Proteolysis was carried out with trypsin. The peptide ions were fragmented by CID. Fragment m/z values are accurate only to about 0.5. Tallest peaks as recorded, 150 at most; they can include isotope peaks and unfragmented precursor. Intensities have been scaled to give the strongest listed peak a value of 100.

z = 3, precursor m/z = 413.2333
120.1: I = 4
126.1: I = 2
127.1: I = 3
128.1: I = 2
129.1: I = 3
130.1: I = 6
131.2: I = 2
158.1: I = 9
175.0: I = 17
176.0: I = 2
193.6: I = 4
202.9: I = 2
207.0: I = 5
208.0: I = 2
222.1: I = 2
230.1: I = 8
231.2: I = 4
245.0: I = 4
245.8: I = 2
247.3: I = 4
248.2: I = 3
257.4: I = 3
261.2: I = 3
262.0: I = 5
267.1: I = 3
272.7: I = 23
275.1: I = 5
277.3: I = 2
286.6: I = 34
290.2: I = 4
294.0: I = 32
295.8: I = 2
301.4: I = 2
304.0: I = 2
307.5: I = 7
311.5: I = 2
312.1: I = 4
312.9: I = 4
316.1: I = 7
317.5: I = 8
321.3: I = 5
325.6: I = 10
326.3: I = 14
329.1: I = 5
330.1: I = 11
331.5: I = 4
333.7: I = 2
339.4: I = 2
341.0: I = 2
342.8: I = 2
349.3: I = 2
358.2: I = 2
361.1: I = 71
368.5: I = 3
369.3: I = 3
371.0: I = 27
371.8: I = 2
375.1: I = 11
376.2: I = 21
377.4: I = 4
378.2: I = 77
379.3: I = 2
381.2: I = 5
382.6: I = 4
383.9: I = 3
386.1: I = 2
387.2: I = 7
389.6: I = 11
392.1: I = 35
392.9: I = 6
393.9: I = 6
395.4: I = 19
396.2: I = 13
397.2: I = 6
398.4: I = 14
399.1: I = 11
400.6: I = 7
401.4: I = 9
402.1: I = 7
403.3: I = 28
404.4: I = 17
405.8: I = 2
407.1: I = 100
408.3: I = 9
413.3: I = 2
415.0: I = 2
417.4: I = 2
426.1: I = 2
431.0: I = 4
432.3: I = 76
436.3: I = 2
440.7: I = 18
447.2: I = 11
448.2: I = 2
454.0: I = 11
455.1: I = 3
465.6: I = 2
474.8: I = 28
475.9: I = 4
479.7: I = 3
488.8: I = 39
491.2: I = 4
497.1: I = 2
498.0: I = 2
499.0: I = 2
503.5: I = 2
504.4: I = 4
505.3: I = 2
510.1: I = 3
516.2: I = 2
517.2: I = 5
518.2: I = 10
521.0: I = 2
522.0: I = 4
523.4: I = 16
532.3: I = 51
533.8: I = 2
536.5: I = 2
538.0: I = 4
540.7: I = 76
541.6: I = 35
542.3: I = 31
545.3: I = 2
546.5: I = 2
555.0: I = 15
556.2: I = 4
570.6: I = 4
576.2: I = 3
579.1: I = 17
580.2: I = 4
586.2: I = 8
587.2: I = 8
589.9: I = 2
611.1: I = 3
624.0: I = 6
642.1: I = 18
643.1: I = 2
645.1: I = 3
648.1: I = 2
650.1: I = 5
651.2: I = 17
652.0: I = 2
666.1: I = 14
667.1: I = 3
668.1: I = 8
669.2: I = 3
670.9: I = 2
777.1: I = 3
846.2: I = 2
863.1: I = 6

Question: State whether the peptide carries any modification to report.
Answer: Yes, it carries a TMT 6/10/11-plex tag on the N-terminus.

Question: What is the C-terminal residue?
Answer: Arginine, written R.

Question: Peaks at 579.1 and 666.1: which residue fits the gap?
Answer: The separation is 87.0, consistent with serine (S) at residue mass 87.0.

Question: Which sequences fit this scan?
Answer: [TMT6plex]-RGESFGISR
Confidence: 99%
Lower-ranked matches: none

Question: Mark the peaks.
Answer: 407.1 is parent-H2O^3+ | 432.3 is b6^2+ or y4 | 532.3 is b8^2+ | 488.8 is b7^2+ | 286.6 is b3^2+ | 579.1 is y5 | 175.0 is y1 | 523.4 is b8-H2O^2+ | 666.1 is y6 | 398.4 is y7^2+ | 330.1 is b4^2+ | 375.1 is y3 | 158.1 is y1-NH3 | 262.0 is y2 | 580.2 is y5 13C | 667.1 is y6 13C | 386.1 is b1

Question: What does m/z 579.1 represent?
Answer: The ion y5 gives the peak at m/z 579.1; it corresponds to the last 5 residues (FGISR), charge 1+.

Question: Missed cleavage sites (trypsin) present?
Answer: 1 skipped, after R1.